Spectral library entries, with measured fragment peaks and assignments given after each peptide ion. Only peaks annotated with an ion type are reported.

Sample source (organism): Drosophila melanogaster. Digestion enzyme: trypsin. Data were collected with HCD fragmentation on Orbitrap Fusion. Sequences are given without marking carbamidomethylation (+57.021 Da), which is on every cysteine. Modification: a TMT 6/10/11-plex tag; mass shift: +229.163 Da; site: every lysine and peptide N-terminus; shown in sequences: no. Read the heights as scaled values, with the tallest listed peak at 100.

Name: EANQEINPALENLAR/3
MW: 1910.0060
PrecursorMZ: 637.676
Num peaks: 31
141.102 14 internal PA-CO
158.092 6 y_1-NH3
169.097 22 internal PA
175.119 26 y_1
212.103 9 internal NP
228.134 9 internal IN
230.170 13 cleaved tag
282.181 6 internal PAL
357.176 9 internal EIN
359.212 22 b_1
411.223 6 internal PALE
412.239 12 b_2-H2O
430.250 34 b_2
456.256 6 y_4-NH3
473.283 22 y_4
516.297 7 a_3
544.293 64 b_3
602.325 24 y_5
644.356 22 a_4
655.324 6 b_4-NH3
672.351 73 b_4
715.409 43 y_6
773.397 31 a_5
784.366 7 b_5-NH3
786.446 35 y_7
801.393 100 b_5
883.499 97 y_8
914.478 11 b_6
997.542 38 y_9
1028.521 13 b_7
1110.623 7 y_10
Estimated confidence: confident

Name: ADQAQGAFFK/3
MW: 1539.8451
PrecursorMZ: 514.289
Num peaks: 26
120.081 100 imm(F)
186.087 5 internal QG
200.103 4 internal QA
230.170 23 cleaved tag
257.124 2 internal AQG
273.212 3 a_1
301.207 6 b_1
376.275 53 y_1
416.234 45 b_2
516.297 12 a_3
523.343 66 y_2
527.265 6 b_3-NH3
544.292 80 b_3
587.334 14 a_4
598.303 4 b_4-NH3
615.329 38 b_4
670.412 33 y_3
715.393 5 a_5
741.448 6 y_4
743.388 12 b_5
783.382 4 b_6-NH3
798.470 15 y_5
800.409 24 b_6
843.451 7 a_7
854.419 3 b_7-NH3
871.446 8 b_7
Estimated confidence: confident